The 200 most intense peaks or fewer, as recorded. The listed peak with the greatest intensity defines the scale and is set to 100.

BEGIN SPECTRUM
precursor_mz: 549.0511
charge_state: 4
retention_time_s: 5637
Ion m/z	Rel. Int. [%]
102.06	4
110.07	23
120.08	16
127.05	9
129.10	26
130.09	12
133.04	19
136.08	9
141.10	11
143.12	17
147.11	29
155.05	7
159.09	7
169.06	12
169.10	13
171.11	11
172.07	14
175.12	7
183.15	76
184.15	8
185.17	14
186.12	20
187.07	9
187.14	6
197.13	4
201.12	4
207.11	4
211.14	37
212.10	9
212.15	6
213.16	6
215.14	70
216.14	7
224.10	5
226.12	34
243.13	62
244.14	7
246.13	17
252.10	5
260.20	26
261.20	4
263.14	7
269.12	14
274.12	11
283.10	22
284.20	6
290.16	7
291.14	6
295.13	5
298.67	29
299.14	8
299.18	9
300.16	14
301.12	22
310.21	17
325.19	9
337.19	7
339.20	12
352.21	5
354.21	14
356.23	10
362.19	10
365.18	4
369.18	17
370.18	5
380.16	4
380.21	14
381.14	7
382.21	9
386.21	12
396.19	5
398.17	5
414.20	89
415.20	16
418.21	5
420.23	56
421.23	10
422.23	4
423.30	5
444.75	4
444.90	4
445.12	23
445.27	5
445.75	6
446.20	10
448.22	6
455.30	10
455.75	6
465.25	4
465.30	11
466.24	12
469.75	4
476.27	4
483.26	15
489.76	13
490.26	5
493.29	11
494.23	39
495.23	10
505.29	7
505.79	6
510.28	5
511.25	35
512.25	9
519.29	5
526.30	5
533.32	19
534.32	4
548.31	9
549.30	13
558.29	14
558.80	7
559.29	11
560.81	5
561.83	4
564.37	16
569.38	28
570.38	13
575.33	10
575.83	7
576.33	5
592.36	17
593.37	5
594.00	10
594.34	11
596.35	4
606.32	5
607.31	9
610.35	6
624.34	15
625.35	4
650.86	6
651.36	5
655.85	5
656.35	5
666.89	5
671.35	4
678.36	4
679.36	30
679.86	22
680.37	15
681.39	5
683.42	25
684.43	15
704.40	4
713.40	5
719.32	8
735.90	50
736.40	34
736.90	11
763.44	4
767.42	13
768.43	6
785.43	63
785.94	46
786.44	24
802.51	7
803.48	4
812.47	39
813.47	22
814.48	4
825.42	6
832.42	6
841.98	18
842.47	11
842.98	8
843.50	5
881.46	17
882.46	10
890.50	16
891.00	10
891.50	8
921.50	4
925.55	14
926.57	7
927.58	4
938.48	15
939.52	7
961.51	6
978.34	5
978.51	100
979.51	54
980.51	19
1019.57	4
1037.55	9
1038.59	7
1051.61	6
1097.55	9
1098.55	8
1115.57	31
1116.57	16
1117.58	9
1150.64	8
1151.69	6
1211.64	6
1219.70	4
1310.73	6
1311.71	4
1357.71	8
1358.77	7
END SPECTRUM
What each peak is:
immonium E 102.06
immonium H 110.07
immonium F 120.08
y1-H2O 129.10
y1-NH3 130.09
immonium C(cam) 133.04
int. LG-CO 143.12
y1 147.11
int. EG-H2O 169.06
int. LG 171.11
int. GN 172.07
int. PI-CO 183.15
int. PI-CO 13C 184.15
int. IV-CO 185.17
int. EG 187.07
int. PI 211.14
int. NP 212.10
int. PI 13C 212.15
int. IV 213.16
a2 215.14
a2 13C 216.14
b2 243.13
b2 13C 244.14
int. IC[Carbamidomethyl]-CO 246.13
y2 260.20
y2 13C 261.20
int. GNP 269.12
int. IC[Carbamidomethyl] 274.12
int. EGN-H2O 283.10
int. PNS 299.14
b3 300.16
int. EGN 301.12
int. PIV 310.21
int. NPI 325.19
int. LGK[Carbamidomethyl] 356.23
int. GK[Carbamidomethyl]H 380.21
int. GNPI 382.21
a4 386.21
b4-H2O 396.19
int. EGNP 398.17
b4 414.20
b4 13C 415.20
y3 420.23
y3 13C 421.23
int. PIVL 423.30
int. PNSF 446.20
int. VLGK[Carbamidomethyl] 455.30
b13+++ 476.27
a5 483.26
y8++ 489.76
y8++ 13C 490.26
int. LGK[Carbamidomethyl]H 493.29
b5-NH3 494.23
b5-NH3 13C 495.23
b5 511.25
b5 13C 512.25
y4 533.32
y4 13C 534.32
y9++ 558.29
int. PNSFI 559.29
y15+++ 594.00
y15+++ 13C 594.34
b6-NH3 607.31
b6 624.34
y11++ 679.36
y11++ 13C 679.86
int. PNSFIC[Carbamidomethyl] 719.32
y12++ 735.90
y12++ 13C 736.40
y12++ 13C2 736.90
y6 767.42
y13++ 785.43
y13++ 13C 785.94
y13++ 13C2 786.44
y14++ 841.98
y14++ 13C 842.47
y14++ 13C2 842.98
y7 881.46
y7 13C 882.46
y15++ 890.50
y15++ 13C 891.00
y15++ 13C2 891.50
y8 978.51
y8 13C 979.51
y8 13C2 980.51
y9-H2O 1097.55
y9-H2O 13C 1098.55
y9 1115.57
y9 13C 1116.57
y11 1357.71
Sequence: LEGNPIVLGK[Carbamidomethyl]HPNSFIC[Carbamidomethyl]LK
Match confidence: 75%

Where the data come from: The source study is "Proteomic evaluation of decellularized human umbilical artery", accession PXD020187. Material from Homo sapiens was analysed. Recorded for this sample: material: umbilical artery; treatment: native (not decellularized). The digest was prepared with trypsin. Spectra were recorded on LTQ using HCD fragmentation.